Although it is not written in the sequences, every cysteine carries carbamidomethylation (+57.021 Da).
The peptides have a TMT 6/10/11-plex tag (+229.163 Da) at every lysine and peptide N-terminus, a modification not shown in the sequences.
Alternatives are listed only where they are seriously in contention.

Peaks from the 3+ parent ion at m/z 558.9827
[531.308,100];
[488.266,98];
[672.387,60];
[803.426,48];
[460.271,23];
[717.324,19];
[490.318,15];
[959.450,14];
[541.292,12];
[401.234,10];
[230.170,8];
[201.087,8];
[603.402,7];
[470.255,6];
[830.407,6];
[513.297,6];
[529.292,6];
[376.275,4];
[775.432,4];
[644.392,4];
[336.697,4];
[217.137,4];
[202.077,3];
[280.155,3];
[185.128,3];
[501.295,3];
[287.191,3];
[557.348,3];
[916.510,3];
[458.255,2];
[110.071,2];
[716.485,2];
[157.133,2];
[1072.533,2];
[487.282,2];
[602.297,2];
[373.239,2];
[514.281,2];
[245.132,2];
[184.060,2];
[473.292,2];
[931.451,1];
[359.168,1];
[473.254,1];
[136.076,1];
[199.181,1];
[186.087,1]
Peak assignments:
ion	m/z
y1	376.28
y2	490.32
y3	603.40
y4	716.49
b2	473.25
b3	602.30
b4	717.32
b5	830.41
b6	959.45
b7	1072.53
y2-NH3	473.29
a6	931.45
whole tag	230.17
What it could be: {"DQEDIELLNK": 0.90}
Modifications: only the fixed ones
Formula: C67[13C]8H125N15[15N]2O25
Cleavages seen: 8 of 9
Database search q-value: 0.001
Source protein: Aldo/keto reductase (EU348_07735, A0A411DL45)
Position in protein: 302-311
Measured neutral mass: 1673.926 Da

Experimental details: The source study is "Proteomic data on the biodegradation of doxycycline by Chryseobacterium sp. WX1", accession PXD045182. Biological source: Chryseobacterium sp. P567. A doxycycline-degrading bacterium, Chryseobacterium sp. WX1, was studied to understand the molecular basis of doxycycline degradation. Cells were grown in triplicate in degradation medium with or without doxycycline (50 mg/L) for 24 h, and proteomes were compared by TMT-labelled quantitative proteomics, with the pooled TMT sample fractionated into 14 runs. Digestion was done with trypsin. Instrument: Orbitrap Exploris 480, HCD.